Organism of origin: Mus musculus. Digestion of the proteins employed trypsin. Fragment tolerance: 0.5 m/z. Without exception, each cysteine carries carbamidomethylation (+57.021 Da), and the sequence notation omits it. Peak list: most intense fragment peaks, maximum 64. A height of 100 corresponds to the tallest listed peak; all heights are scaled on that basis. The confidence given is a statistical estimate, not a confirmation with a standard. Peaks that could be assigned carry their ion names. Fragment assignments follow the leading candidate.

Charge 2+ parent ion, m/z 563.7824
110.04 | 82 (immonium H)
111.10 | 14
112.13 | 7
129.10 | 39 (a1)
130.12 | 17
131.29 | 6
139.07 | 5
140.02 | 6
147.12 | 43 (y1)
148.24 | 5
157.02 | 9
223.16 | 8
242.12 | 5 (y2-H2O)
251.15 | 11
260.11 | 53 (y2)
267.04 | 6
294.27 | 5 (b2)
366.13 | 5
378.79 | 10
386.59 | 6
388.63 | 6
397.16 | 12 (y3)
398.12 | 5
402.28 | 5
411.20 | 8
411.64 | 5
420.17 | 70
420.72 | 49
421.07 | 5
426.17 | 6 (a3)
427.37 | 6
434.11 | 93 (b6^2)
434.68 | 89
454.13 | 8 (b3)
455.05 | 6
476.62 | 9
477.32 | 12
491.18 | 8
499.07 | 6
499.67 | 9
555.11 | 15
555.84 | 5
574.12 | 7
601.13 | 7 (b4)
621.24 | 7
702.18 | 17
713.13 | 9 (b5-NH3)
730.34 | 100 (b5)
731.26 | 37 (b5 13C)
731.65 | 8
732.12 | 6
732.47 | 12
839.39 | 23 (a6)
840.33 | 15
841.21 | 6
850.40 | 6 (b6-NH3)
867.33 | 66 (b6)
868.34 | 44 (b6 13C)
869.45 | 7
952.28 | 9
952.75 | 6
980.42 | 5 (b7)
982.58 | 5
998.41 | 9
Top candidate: RHCFEHLK
Confidence: high
Elemental formula: C49H75N17O12S
Calculated mass: 1125.5502 Da
Matched intensity: 54%
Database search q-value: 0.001